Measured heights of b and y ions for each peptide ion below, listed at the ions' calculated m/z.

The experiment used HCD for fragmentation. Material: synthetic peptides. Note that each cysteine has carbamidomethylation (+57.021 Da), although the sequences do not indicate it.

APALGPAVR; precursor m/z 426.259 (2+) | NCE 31
169.097 : 0.93 "b2"
175.119 : 0.26 "y1"
221.642 : 0.03 "y4^2"
240.134 : 0.51 "b3"
250.153 : 0.04 "y5^2"
274.187 : 0.01 "y2"
306.695 : 0.01 "y6^2"
342.214 : 0.01 "y7^2"
345.224 : 0.01 "y3"
353.218 : 0.09 "b4"
390.740 : 0.95 "y8^2"
410.240 : 0.09 "b5"
442.277 : 0.31 "y4"
499.299 : 1.00 "y5"
507.293 : 0.03 "b6"
578.330 : 0.02 "b7"
612.383 : 0.62 "y6"
677.398 : 0.01 "b8"
683.420 : 0.91 "y7"
780.473 : 0.11 "y8"

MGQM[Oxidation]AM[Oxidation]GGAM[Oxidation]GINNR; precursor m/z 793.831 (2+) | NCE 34
175.119 : 0.37 "y1"
189.069 : 0.08 "b2"
289.162 : 0.21 "y2"
317.128 : 0.77 "b3"
403.205 : 0.62 "y3"
464.163 : 0.23 "b4"
516.289 : 0.14 "y4"
535.200 : 0.08 "b5"
573.310 : 0.46 "y5"
720.346 : 0.16 "y6"
791.383 : 0.17 "y7"
848.404 : 0.27 "y8"
905.426 : 1.00 "y9"
1052.461 : 0.26 "y10"
1123.498 : 0.20 "y11"

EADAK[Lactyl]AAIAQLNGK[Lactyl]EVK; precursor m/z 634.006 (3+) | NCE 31
147.113 : 0.47 "y1"
246.181 : 0.14 "y2"
329.656 : 0.02 "b6^2"
365.174 : 0.08 "b7^2"
373.706 : 0.01 "y6^2"
375.224 : 0.27 "y3"
387.151 : 0.03 "b4"
521.264 : 0.12 "b10^2"
529.796 : 0.05 "y9^2"
586.338 : 0.75 "y10^2"
587.267 : 0.14 "b5"
632.361 : 0.47 "y5"
634.828 : 0.23 "b12^2"
658.304 : 0.21 "b6"
729.341 : 0.67 "b7"
746.404 : 1.00 "y6"
757.433 : 0.01 "y13^2"
763.396 : 0.13 "b14^2"
842.425 : 0.42 "b8"
850.465 : 0.05 "y15^2"
913.463 : 0.17 "b9"
987.547 : 0.27 "y8"
1041.521 : 0.22 "b10"
1058.584 : 0.25 "y9"
1171.668 : 0.03 "y10"
1242.705 : 0.02 "y11"

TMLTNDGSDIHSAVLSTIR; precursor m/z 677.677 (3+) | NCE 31
175.119 : 0.05 "y1"
233.095 : 0.04 "b2"
238.645 : 0.01 "y4^2"
288.203 : 0.02 "y2"
346.180 : 0.02 "b3"
389.251 : 0.01 "y3"
423.756 : 0.01 "y8^2"
476.283 : 0.01 "y4"
548.827 : 0.01 "y10^2"
589.367 : 0.01 "y5"
593.264 : 0.01 "b11^2"
606.341 : 0.01 "y11^2"
676.297 : 0.01 "b6"
678.367 : 1.00 "y13^2"
688.435 : 0.02 "y6"
735.881 : 0.01 "y14^2"
792.902 : 0.03 "y15^2"
843.426 : 0.03 "y16^2"
846.504 : 0.02 "y8"
899.968 : 0.01 "y17^2"
983.563 : 0.04 "y9"
1096.647 : 0.01 "y10"

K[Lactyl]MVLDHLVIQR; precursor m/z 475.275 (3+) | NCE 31
175.119 : 0.33 "y1"
303.178 : 0.15 "y2"
332.164 : 0.31 "b2"
383.240 : 0.46 "y6^2"
398.705 : 0.28 "b6^2"
416.262 : 0.54 "y3"
431.232 : 0.24 "b3"
440.754 : 0.29 "y7^2"
497.296 : 0.42 "y8^2"
504.781 : 0.01 "b8^2"
515.330 : 1.00 "y4"
544.316 : 0.03 "b4"
546.830 : 0.61 "y9^2"
612.350 : 0.39 "y10^2"
628.414 : 0.64 "y5"
659.343 : 0.19 "b5"
765.473 : 0.20 "y6"
796.402 : 0.15 "b6"
880.500 : 0.18 "y7"
909.486 : 0.02 "b7"
993.584 : 0.14 "y8"
1008.555 : 0.01 "b8"
1092.652 : 0.01 "y9"

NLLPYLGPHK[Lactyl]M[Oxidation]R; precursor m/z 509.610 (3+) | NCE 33
175.119 : 0.60 "y1"
228.134 : 1.00 "b2"
322.154 : 0.07 "y2"
330.168 : 0.09 "y4^2"
341.218 : 0.36 "b3"
378.695 : 0.09 "y5^2"
407.205 : 0.28 "y6^2"
463.747 : 0.43 "y7^2"
545.279 : 0.37 "y8^2"
593.805 : 0.91 "y9^2"
756.382 : 0.12 "y5"
813.404 : 0.65 "y6"
926.488 : 0.34 "y7"
1089.551 : 0.15 "y8"

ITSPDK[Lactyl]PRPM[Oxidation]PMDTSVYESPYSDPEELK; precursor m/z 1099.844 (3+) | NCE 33
147.113 : 0.10 "y1"
215.139 : 0.19 "b2"
260.197 : 0.08 "y2"
615.335 : 1.00 "y5"
817.394 : 0.22 "y7"
967.521 : 0.10 "b8"
980.457 : 0.13 "y8"
1067.495 : 0.47 "b18^2"
1077.510 : 0.55 "y9"
1164.542 : 0.52 "y10"
1293.584 : 0.22 "y11"
1456.648 : 0.21 "y12"

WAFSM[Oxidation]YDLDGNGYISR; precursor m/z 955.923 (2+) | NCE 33
175.119 : 0.75 "y1"
258.124 : 0.59 "b2"
262.151 : 0.35 "y2"
375.235 : 0.15 "y3"
405.192 : 0.11 "b3"
595.320 : 0.17 "y5"
709.363 : 0.09 "y6"
766.384 : 1.00 "y7"
881.411 : 0.58 "y8"
994.495 : 0.53 "y9"
1109.522 : 0.54 "y10"
1272.585 : 0.62 "y11"
1419.621 : 0.10 "y12"
1506.653 : 0.10 "y13"
1653.721 : 0.12 "y14"

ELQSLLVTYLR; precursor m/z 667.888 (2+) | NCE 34
175.119 : 0.48 "y1"
243.134 : 0.15 "b2"
288.203 : 0.14 "y2"
371.193 : 0.08 "b3"
451.266 : 0.18 "y3"
458.225 : 0.03 "b4"
552.314 : 0.50 "y4"
651.382 : 0.70 "y5"
764.466 : 1.00 "y6"
877.551 : 0.40 "y7"
964.583 : 0.88 "y8"
1092.641 : 0.36 "y9"

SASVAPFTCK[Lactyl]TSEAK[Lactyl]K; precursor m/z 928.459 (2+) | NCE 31
147.113 : 0.91 "y1"
159.076 : 0.89 "b2"
246.108 : 1.00 "b3"
345.177 : 0.75 "b4"
347.229 : 0.36 "y2"
416.214 : 0.41 "b5"
418.266 : 0.56 "y3"
513.267 : 0.04 "b6"
547.309 : 0.20 "y4"
598.795 : 0.02 "y9^2"
634.341 : 0.57 "y5"
660.335 : 0.05 "b7"
735.388 : 0.52 "y6"
884.943 : 0.03 "y15^2"
935.504 : 0.30 "y7"
1121.530 : 0.88 "b10"
1196.583 : 0.04 "y9"
1222.577 : 0.02 "b11"
1438.652 : 0.01 "b13"
1509.689 : 0.02 "b14"

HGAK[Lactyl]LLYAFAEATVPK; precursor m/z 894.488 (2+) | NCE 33
147.113 : 0.21 "y1"
195.088 : 0.01 "b2"
244.166 : 1.00 "y2"
343.234 : 0.06 "y3"
444.282 : 0.02 "y4"
466.241 : 0.01 "b4"
515.319 : 0.03 "y5"
605.329 : 0.01 "y11^2"
926.509 : 0.01 "b8"
1073.578 : 0.02 "b9"
1273.658 : 0.06 "b11"
1344.695 : 0.09 "b12"
1445.742 : 0.11 "b13"
1544.811 : 0.09 "b14"